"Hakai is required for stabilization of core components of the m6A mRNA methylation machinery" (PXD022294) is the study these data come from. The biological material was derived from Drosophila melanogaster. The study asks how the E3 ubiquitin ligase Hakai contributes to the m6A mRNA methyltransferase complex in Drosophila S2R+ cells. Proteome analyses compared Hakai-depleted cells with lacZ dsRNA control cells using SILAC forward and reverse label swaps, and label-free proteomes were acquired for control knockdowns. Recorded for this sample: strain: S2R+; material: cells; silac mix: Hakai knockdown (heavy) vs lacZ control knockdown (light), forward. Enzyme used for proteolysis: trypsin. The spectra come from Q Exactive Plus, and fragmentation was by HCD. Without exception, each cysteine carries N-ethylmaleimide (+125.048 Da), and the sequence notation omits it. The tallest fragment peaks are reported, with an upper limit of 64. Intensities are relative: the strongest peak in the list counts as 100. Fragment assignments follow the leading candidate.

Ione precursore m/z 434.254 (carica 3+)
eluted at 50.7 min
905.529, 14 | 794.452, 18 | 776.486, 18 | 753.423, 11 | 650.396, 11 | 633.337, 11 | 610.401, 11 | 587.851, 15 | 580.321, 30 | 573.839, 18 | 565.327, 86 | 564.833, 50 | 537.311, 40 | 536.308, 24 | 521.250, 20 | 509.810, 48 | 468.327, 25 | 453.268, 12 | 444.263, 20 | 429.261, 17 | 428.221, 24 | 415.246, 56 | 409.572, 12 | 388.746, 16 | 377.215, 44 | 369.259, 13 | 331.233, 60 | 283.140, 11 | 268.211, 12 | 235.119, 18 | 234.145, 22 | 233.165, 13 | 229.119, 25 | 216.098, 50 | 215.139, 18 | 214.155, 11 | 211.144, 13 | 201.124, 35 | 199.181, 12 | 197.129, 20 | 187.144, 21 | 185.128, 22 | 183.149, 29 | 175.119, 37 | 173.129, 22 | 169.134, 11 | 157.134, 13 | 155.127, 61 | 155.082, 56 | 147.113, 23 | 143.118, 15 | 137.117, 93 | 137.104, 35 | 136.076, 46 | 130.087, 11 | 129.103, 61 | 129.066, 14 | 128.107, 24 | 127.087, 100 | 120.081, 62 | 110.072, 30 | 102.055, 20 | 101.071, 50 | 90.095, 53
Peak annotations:
155.127 → y1
268.211 → y2
369.259 → y3
468.327 → y4
331.233 → y6++
776.486 → y7
388.746 → y7++
905.529 → y8
453.268 → y8++
509.810 → y9++
573.839 → y10++
415.246 → y11+++
155.082 → b2
283.140 → b3
137.117 → y1-H2O
444.263 → y8-H2O++
564.833 → y10-H2O++
565.327 → y10-NH3++
127.087 → a2
101.071 → immonium Q
102.055 → immonium E
ID: GPQLEDGK(+8.01)VTLK(+8.01)
Assignment confidence: 0.99
Mods: a heavy SILAC label on K8 and a heavy SILAC label on K12
Elemental formula: C44[13C]12H97N11[15N]4O19
Calculated monoisotopic mass: 1299.7369 Da
Explained intensity: 44%
Bond coverage: 10 of 11
From protein: protein-serine/threonine phosphatase (PpD3, Q9VH81)
Residues: 200-211
Precursor neutral mass: 1299.740 Da
Order not fixed by the main ion series: G7-K8